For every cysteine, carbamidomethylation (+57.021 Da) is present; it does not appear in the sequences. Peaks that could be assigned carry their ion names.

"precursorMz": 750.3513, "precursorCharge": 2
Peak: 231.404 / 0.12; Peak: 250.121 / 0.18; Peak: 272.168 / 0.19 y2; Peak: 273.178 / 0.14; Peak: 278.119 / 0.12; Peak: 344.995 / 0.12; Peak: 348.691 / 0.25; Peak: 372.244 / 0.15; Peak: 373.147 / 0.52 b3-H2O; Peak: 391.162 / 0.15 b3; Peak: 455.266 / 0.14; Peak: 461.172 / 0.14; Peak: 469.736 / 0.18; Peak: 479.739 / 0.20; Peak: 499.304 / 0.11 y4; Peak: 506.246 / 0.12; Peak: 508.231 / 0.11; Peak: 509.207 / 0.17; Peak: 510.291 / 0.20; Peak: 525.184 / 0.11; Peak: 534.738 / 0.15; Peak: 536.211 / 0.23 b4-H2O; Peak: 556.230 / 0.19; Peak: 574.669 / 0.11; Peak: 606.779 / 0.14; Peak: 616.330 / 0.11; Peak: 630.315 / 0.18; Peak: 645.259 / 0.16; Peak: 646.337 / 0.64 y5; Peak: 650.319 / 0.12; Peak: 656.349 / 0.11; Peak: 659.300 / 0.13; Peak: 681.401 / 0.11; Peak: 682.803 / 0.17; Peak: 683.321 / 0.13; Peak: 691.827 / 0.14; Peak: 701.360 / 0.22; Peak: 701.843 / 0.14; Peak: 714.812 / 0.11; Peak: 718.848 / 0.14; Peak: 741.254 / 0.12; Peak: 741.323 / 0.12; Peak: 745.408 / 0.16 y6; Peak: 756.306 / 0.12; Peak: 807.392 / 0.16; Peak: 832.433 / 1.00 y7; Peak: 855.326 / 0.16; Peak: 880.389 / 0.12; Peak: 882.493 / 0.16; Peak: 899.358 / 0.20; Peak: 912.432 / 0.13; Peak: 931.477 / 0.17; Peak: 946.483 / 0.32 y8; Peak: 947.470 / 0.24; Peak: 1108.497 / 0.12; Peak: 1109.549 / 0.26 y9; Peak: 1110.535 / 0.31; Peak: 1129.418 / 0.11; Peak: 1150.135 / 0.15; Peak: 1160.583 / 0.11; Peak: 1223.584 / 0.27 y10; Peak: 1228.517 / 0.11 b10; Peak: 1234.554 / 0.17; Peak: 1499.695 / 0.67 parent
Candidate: EFNYNSVM(ox)QVPR [99%]
Formula: C65H98N18O21S | Calculated mass: 1498.6875 Da | Explained intensity: 38% | Cleavages seen: 8 of 11 | Taxon: Escherichia coli | Peptide ends: one end was not made by the enzyme | Residues whose order the peaks leave open: E1-F2, Q9-V10, P11-R12

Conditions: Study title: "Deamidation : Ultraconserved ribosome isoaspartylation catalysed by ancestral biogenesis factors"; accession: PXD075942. Sample species: Escherichia coli. Recorded for this sample: dose: 100 ng injected. Digested with trypsin. Instrument of acquisition: timsTOF Pro 2.